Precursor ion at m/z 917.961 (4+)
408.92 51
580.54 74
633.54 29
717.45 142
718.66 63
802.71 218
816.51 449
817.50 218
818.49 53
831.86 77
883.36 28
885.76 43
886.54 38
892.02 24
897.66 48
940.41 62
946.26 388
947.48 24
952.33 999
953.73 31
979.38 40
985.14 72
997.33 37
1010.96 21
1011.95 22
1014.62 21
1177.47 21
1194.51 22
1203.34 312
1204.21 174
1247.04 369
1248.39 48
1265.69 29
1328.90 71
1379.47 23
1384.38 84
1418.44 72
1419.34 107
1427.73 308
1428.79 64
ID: (+304.21)-LGIEVPTYSPNSSQVYNDIC(+57.02)ERPVDSTPAR (tentative)
Measured neutral mass: 3667.815 Da
Peak identities: 946.26 y(16)^2+, 1203.34 y(21)^2+, 802.71 y(21)^3+, 1247.04 y(22)^2+, 717.45 b(4), 816.51 b(5), 1014.62 b(7), 817.50 b(5) isotope

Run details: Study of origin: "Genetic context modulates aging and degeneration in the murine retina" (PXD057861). Material from Mus musculus was analysed. Conditions of this sample: material: retina; mixed conditions: nine mouse strains at 4, 12 and 18 months, both sexes, plus pooled carrier channel. Proteins were cut into peptides with trypsin. Recorded with CID fragmentation (instrument: Orbitrap Eclipse). Low-resolution MS/MS; allow 0.5 m/z on fragment masses.